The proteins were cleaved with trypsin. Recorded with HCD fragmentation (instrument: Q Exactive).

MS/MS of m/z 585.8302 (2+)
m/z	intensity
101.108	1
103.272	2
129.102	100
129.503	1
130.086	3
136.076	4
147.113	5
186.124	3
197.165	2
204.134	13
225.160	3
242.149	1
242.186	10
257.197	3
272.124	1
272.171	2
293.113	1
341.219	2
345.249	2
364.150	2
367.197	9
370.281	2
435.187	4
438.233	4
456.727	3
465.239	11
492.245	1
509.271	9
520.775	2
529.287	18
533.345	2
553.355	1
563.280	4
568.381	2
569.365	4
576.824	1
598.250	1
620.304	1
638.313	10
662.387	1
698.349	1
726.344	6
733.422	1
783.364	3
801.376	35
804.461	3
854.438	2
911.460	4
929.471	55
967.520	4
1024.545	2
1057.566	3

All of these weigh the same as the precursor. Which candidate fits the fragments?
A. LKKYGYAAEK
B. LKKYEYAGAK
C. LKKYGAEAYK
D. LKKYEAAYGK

Final answer: D, LKKYEAAYGK.

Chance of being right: 99%
Fragment matches: 101.11 immonium K, 129.10 y1-H2O+, 130.09 y1-NH3+, 136.08 immonium Y, 147.11 y1+, 186.12 y2-H2O+, 204.13 y2+, 225.16 b2-NH3+, 242.19 b2+, 257.20 internal KK, 272.12 internal EAA, 293.11 internal YE, 364.15 internal YEA, 367.20 y3+, 370.28 b3+, 435.19 internal YEAA, 438.23 y4+, 456.73 y8-NH3++, 465.24 y8++, 492.25 y5-NH3+, 509.27 y5+, 520.78 y9-NH3++, 529.29 y9++, 533.35 b4+, 576.82 parent-H2O++, 620.30 y6-H2O+, 638.31 y6+, 662.39 b5+, 733.42 b6+, 783.36 y7-H2O+, 801.38 y7+, 804.46 b7+, 911.46 y8-H2O+, 929.47 y8+, 967.52 b8+, 1024.55 b9+, 1057.57 y9+